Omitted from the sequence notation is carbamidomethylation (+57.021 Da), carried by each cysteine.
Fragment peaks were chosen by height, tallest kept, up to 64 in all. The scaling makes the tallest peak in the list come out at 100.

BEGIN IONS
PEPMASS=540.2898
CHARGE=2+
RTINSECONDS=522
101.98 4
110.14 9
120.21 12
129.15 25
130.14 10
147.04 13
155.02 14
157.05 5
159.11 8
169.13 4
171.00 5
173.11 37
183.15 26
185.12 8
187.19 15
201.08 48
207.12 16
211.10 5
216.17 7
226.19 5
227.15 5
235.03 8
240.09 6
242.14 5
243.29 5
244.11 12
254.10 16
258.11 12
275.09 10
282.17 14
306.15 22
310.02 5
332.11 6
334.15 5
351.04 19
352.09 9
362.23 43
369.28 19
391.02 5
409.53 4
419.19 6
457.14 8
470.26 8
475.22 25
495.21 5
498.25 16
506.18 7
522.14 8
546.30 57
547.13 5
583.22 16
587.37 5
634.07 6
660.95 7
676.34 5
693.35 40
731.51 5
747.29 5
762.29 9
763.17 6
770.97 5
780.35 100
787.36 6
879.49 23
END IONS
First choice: EAVSFALSQK [very strong]
Mods: none; Calculated mass: 1078.5659 Da; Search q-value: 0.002; Measured neutral mass: 1078.565 Da
Peak assignments:
a1+	101.98
y1+	147.04
a2+	173.11
b2-H2O+	183.15
b2+	201.08
y2-NH3+	258.11
y2+	275.09
b3-H2O+	282.17
y3+	362.23
b4-H2O+	369.28
y4+	475.22
a5+	506.18
y5+	546.30
y5+ isotope	547.13
b6-H2O+	587.37
y6-NH3+	676.34
y6+	693.35
y7+	780.35
b8-H2O+	787.36
y8+	879.49

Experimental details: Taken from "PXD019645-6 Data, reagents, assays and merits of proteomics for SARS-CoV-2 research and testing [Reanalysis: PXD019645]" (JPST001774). The data also support Vero E6 genome annotation and spectral libraries for DIA and PRM assays of viral proteins. Digested with trypsin. Instrument of acquisition: Orbitrap Fusion Lumos. MS2 resolution: low (0.5 m/z tolerance).